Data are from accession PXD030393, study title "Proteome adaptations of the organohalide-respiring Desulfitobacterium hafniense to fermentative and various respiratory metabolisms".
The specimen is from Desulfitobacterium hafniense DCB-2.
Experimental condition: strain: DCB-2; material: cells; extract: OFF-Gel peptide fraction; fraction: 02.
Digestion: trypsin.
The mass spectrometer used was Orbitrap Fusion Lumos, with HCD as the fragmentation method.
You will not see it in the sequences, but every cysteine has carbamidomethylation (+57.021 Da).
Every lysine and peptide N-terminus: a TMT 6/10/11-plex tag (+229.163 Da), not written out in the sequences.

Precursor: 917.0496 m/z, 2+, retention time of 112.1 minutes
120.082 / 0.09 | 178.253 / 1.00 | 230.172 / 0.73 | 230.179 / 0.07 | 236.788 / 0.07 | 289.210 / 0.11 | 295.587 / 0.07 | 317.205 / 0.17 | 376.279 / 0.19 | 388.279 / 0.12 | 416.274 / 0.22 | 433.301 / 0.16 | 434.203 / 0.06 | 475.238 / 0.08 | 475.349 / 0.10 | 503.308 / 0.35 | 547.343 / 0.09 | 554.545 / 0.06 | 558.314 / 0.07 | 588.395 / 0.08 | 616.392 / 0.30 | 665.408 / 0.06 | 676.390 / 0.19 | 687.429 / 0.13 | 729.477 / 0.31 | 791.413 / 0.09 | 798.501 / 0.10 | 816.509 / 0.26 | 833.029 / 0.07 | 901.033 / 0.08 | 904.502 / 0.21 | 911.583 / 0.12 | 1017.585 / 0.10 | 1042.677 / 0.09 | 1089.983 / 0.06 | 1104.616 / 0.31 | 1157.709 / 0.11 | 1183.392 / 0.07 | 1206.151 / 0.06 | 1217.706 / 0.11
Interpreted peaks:
- tag ion, 230.17
- a1, 289.21
- b1, 317.21
- y1, 376.28
- a2, 388.28
- b2, 416.27
- y2, 433.30
- b3, 503.31
- y3, 547.34
- a4, 588.40
- b4, 616.39
- y4, 676.39
- b5, 729.48
- y5, 791.41
- b6-H2O, 798.50
- b6, 816.51
- y6, 904.50
- b7-H2O, 911.58
- y7, 1017.59
- b8, 1042.68
- y8, 1104.62
- b9, 1157.71
- y9, 1217.71
Assignment: SVSLISILDENGK (very high, 99%)
Calculated mass: 1832.0661 Da
Precursor error: +10.1 ppm
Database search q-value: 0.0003
Protein: 4Fe-4S ferredoxin iron-sulfur binding domain protein (Dhaf_2076, B8FRX5)
Position in protein: 195-207
Protein's organism: Desulfitobacterium hafniense
Peptide ends: one end was not made by the enzyme